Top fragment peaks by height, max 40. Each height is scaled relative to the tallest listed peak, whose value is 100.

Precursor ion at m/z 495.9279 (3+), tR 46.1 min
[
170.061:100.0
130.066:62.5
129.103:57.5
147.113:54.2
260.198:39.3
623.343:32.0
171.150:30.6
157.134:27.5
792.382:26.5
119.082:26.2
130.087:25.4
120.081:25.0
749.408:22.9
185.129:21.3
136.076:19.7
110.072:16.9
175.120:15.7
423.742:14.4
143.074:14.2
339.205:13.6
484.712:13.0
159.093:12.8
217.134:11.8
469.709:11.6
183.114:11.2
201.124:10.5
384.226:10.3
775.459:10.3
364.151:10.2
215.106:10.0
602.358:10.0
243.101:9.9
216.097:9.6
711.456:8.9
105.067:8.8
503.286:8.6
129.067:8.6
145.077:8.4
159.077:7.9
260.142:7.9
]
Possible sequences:
- ALAPSIYEHEDIK: low, 50%
Labelled peaks: y1+ = 147.113; y2+ = 260.198; b2+ = 185.129; y1-H2O+ = 129.103; y1-NH3+ = 130.087; a2+ = 157.134; H immonium = 110.072; Y immonium = 136.076

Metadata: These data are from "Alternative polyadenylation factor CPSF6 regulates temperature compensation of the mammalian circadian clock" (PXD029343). Biological source: Homo sapiens. Conditions of this sample: strain: U-2 OS; material: cells. The digesting enzyme was trypsin. Recorded with HCD fragmentation (instrument: Q Exactive HF).